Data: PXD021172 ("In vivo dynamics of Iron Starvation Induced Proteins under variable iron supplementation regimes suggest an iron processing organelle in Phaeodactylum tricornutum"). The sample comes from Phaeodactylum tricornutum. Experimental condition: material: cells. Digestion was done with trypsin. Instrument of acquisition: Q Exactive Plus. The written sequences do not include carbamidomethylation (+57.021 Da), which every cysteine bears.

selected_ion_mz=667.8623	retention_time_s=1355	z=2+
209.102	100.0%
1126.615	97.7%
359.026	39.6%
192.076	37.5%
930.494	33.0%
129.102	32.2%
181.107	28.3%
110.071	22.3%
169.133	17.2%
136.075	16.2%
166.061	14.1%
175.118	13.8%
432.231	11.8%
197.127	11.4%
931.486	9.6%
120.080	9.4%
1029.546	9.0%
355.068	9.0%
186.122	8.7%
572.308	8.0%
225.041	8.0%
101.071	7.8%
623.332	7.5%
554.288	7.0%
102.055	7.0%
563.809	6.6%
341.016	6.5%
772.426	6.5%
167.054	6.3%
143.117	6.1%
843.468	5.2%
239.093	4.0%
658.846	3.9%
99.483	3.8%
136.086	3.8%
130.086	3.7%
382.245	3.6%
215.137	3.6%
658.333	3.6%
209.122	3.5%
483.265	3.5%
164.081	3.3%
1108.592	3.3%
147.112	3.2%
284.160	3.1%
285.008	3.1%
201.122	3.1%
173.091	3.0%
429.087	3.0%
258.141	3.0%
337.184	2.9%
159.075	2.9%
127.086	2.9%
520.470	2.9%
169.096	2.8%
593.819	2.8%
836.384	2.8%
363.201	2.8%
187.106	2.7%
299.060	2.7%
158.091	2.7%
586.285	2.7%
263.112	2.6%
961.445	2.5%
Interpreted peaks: y1 +R (175.12), y6 (572.31), y8 +SL (772.43), y9 +A (843.47), y10 +S (930.49), y12 +PV (1126.62), y12 2+ (563.81), b2 +AH (209.10), y1-NH3 (158.09), y13-H2O 2+ (623.33), a2 (181.11), prec-H2O 2+ (658.85), int SA (159.08), int VS-H2O (169.10), int PV-CO (169.13), int VS (187.11), int PV (197.13), int SL (201.12), int VSA (258.14), int PVS (284.16), H immonium (110.07)
Likeliest peptide: AHPVSASLSGVGPR
Confidence: probable, 90%
Modifications: none
Formula: C57H95N19O18
Calculated monoisotopic mass: 1333.7102 Da
Precursor mass error: -0.1 ppm
Matched intensity: 54%
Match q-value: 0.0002
Species: Phaeodactylum tricornutum
Residues whose order the peaks leave open: A1-H2, P3-V4, S7-L8, S9-P13